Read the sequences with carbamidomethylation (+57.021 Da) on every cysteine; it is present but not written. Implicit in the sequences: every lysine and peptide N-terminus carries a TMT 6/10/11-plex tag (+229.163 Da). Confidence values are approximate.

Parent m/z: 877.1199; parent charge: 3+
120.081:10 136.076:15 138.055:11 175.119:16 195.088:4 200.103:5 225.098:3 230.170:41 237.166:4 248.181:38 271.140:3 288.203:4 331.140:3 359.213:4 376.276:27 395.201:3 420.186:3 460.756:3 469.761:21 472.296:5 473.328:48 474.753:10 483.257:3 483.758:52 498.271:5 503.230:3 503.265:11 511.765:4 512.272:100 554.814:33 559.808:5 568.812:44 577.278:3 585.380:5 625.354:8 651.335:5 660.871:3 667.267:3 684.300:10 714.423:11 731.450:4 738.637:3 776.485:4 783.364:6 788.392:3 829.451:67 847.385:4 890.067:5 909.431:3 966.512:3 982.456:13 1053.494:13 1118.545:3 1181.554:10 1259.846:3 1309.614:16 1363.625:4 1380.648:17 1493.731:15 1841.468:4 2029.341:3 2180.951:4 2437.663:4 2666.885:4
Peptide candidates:
  ELLEDHGLLAGAQAAQVGDSYSR | secure
Modifications: only the fixed ones; Error: +1.2 ppm; Intensity explained: 65%; Bond coverage: 16 of 22; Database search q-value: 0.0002; From protein: Probable ATP-dependent RNA helicase DHX34 (DHX34, Q14147); Protein positions: 689-711; Species: Homo sapiens; Observed mass: 2628.338 Da; Residues whose order the peaks leave open: G11-A12, A15-Q16, G18-S22
Fragment matches: 175.119 (y1), 684.300 (y6), 783.364 (y7), 982.456 (y9), 1053.494 (y10), 1181.554 (y11), 1309.614 (y13), 1380.648 (y14), 1493.731 (y15), 359.213 (b1), 472.296 (b2), 585.380 (b3), 714.423 (b4), 829.451 (b5), 966.512 (b6), 483.758 (b6^2+), 512.272 (b7^2+), 568.812 (b8^2+), 625.354 (b9^2+), 660.871 (b10^2+), 667.267 (y6-17), 1363.625 (y14-17), 474.753 (b6-18^2+), 503.265 (b7-18^2+), 559.808 (b8-18^2+), 195.088 (int. HG), 200.103 (int. AQ), 271.140 (int. AQA), 136.076 (imm. Y), 230.170 (tag ion)

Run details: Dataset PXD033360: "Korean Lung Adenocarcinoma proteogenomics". The sample material stems from Homo sapiens. Recorded for this sample: material: lung tissue; clinical group: never-smoker lung adenocarcinoma without EGFR or ALK alteration; extract: tryptic peptides, high-pH reversed-phase fraction, global proteome; fraction: 4. enzyme=trypsin. Data were collected with HCD fragmentation on Q Exactive.